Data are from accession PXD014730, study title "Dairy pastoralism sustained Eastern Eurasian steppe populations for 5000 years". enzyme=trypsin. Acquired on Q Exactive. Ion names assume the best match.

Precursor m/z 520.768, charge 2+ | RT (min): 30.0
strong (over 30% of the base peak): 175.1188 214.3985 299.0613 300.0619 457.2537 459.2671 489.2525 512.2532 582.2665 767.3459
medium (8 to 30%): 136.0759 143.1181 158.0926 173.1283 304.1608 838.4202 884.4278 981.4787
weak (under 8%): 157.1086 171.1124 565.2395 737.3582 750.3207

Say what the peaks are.
y1 = 175.1188, y4 = 459.2671, b4 = 582.2665, parent-NH3++ = 512.2532, b6 = 767.3459, y7 = 884.4278, y1-NH3 = 158.0926, imm. Y = 136.0759, b4-NH3 = 565.2395, y1-H2O = 157.1086, b6-NH3 = 750.3207, y6 = 737.3582

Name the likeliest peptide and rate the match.
RFYN[Deamidated]ANVR
Confidence: 99%

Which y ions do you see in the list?
y1, y4, y6 and y7.

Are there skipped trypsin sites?
1, after R1.

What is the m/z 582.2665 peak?
At m/z 582.2665 the ion is b4, which denotes the first 4 residues (RFYN), charge 1+.

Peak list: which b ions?
b4 and b6.